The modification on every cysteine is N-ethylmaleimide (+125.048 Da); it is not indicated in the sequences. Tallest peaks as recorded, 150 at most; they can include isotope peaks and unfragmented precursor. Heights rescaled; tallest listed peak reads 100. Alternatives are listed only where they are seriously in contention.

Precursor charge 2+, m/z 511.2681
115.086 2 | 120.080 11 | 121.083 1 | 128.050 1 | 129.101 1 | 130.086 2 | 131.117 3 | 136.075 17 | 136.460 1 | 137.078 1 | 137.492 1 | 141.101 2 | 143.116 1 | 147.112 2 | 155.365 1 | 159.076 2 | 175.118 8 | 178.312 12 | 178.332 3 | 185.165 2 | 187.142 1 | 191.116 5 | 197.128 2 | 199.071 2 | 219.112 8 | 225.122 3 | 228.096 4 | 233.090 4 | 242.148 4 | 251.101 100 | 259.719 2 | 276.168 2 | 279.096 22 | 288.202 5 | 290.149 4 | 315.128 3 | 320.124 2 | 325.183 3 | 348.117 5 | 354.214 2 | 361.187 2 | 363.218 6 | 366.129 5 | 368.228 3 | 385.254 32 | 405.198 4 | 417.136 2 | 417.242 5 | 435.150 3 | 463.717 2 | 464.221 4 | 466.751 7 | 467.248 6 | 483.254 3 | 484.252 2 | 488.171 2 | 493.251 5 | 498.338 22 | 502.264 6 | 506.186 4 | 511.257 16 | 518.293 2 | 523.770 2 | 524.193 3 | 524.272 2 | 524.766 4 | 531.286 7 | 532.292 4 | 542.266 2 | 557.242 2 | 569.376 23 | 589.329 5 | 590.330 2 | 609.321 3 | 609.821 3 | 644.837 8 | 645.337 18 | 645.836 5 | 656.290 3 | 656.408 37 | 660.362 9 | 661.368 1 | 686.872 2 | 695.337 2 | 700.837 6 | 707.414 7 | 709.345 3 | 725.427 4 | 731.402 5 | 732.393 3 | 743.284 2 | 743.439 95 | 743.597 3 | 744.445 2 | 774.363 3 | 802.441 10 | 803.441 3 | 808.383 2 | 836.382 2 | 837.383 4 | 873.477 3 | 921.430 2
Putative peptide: DYSSALPIR
ID confidence: 99%
Modifications: none
Molecular formula: C45H72N12O15
Error: -2.3 ppm
Explained intensity: 57%
Bonds covered: 7 of 8
Residues whose order the peaks leave open: D1-Y2
Marked peaks:
| m/z | ion |
|---|---|
| 251.10 | a2+ |
| 743.44 | y7+ |
| 656.41 | y6+ |
| 385.25 | y3+ |
| 569.38 | y5+ |
| 279.10 | b2+ |
| 498.34 | y4+ |
| 136.08 | Imm-Y |
| 175.12 | y1+ |
| 502.26 | precursor-H2O++ |
| 363.22 | y7-H2O++ |
| 288.20 | y2+ |
| 348.12 | b3-H2O+ |
| 366.13 | b3+ |
| 506.19 | b5-H2O+ |
| 725.43 | y7-H2O+ |
| 368.23 | y3-NH3+ |
| 524.19 | b5+ |
| 435.15 | b4-H2O+ |
| 744.45 | y7+ isotope |
| 159.08 | internal SA |
| 137.08 | Imm-Y isotope |

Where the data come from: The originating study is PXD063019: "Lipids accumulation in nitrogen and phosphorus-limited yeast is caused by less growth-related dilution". Species listed for the study: Yarrowia lipolytica and Rhodotorula toruloides. Sample details: strain: IFO0880; material: cells; method: label-free data-dependent acquisition, Orbitrap Fusion Lumos. Protease used: trypsin. Ions fragmented via HCD.